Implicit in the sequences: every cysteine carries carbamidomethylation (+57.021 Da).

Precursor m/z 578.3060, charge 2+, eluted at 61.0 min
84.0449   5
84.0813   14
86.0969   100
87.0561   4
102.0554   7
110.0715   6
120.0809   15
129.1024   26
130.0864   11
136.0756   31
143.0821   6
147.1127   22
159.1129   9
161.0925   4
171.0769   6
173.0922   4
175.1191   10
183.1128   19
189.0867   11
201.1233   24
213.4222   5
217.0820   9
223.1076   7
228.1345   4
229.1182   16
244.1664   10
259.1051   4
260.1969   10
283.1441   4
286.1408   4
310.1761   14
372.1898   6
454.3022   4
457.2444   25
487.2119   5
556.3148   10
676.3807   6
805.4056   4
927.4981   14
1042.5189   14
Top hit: LDGSNLVFYK, probability 99%
Formula: C54H82N12O16
Bonds covered: 8 of 9
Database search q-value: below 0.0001
Matched peaks: imm(K-NH3) 84.08, imm(L/I) 86.10, imm(N) 87.06, imm(F) 120.08, y(1)-H2O 129.10, y(1)-NH3 130.09, imm(Y) 136.08, y(1) 147.11, a(2) 201.12, int NL 228.13, b(2) 229.12, int GSN 259.11, b(3) 286.14, y(2) 310.18, int GSNL 372.19, y(3) 457.24, b(5) 487.21, y(4) 556.31, y(8) 927.50, y(9) 1042.52

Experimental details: The sample comes from Dreissena polymorpha. Peptides were produced with trypsin as the protease. Instrument of acquisition: Q Exactive.